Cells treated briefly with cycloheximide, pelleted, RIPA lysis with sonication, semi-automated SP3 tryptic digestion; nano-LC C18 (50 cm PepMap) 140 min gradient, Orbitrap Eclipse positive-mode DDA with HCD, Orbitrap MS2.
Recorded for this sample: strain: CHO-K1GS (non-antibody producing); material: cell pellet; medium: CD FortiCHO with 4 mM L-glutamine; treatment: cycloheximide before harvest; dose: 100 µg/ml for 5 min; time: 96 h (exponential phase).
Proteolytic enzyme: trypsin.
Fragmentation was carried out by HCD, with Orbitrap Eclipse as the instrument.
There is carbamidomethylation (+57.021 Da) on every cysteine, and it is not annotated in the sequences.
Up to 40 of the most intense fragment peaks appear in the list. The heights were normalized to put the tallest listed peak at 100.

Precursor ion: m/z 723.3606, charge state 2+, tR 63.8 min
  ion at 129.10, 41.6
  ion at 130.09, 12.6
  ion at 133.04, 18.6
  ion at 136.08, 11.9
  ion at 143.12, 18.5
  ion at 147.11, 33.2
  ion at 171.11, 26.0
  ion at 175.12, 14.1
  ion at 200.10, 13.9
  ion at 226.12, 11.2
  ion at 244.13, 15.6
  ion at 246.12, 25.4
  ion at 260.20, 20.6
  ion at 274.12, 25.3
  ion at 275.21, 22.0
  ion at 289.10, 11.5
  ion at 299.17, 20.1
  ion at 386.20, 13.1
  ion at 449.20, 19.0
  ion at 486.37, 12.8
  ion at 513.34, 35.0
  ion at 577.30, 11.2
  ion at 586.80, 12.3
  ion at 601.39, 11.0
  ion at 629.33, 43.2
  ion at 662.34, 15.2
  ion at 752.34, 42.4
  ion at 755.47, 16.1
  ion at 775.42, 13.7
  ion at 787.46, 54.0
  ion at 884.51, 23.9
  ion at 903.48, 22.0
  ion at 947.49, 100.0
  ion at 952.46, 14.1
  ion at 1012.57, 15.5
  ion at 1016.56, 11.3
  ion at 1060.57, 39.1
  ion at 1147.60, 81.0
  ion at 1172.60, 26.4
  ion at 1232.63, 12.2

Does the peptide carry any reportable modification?
No modification to report.

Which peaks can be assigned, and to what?
147.11	y1
513.34	y5
755.47	y7
884.51	y8
1012.57	y9
1172.60	y10
586.80	y10^2+
274.12	b2
129.10	y1-18
130.09	y1-17
246.12	a2
133.04	imm C(cam)

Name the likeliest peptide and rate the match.
SWCQEELPVAVK, confident, 99%
Likely also present: VAQSLCGEDLIIK, charge 2, m/z 723.39; its peaks: b2 171.11, y2 260.20, b3 299.17, b4 386.20, y4 486.37, y5 601.39, y7 787.46, y8 947.49, y9 1060.57, y10 1147.60